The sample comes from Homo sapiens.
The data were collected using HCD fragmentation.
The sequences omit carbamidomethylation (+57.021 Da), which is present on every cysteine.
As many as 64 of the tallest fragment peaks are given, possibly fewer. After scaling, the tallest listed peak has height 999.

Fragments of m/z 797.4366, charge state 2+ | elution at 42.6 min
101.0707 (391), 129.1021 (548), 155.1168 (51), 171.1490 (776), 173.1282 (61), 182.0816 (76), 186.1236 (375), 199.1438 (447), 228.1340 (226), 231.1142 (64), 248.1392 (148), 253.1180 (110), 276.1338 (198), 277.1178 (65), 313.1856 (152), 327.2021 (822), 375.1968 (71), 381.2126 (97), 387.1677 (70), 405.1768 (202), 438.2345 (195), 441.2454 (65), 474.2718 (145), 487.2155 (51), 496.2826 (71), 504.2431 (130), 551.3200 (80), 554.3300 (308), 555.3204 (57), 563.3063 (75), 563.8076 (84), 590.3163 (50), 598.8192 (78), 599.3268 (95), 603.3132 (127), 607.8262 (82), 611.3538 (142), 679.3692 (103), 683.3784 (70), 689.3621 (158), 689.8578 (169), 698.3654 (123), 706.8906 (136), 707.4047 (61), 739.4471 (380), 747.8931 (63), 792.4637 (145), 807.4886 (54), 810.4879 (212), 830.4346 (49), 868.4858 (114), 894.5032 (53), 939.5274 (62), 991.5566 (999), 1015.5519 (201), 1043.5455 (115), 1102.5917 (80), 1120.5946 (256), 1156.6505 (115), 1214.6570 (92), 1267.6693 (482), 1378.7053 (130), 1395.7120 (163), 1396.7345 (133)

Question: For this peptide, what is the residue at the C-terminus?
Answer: Tyrosine, i.e. Y.

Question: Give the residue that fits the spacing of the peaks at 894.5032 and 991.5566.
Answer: Peak-to-peak difference 97.0534; matches proline (P), residue mass 97.0528.

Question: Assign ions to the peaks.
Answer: 991.5566 y10; 327.2021 b3; 171.1490 a2; 1267.6693 y12; 199.1438 b2; 101.0707 Q immonium; 186.1236 internal KG; 554.3300 internal PSKGAI; 1120.5946 y11; 228.1340 internal VQ; 405.1768 internal QFE; 1015.5519 a10; 276.1338 internal QF; 438.2345 y4; 689.8578 y13-NH3++; 1395.7120 y13; 689.3621 y13-H2O++; 313.1856 internal PSK; 248.1392 internal QF-CO; 474.2718 b4; 706.8906 b14++; 504.2431 internal VQFE; 1378.7053 y13-NH3; 603.3132 b5; 698.3654 y13++; 1043.5455 b10; 1156.6505 b11; 253.1180 y2; 679.3692 y7; 381.2126 y3; 1102.5917 y11-H2O; 551.3200 y5; 598.8192 b12-NH3++; 182.0816 y1; 496.2826 y10++; 387.1677 internal QFE-H2O; 441.2454 internal PSKGA; 277.1178 internal FE; 747.8931 y14++; 894.5032 y9

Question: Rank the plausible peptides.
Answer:
* VVQFEPSKGAIGKAY (confidence 0.99)

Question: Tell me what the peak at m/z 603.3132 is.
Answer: Identity of m/z 603.3132: b5 - the first 5 residues (VVQFE), charge 1+.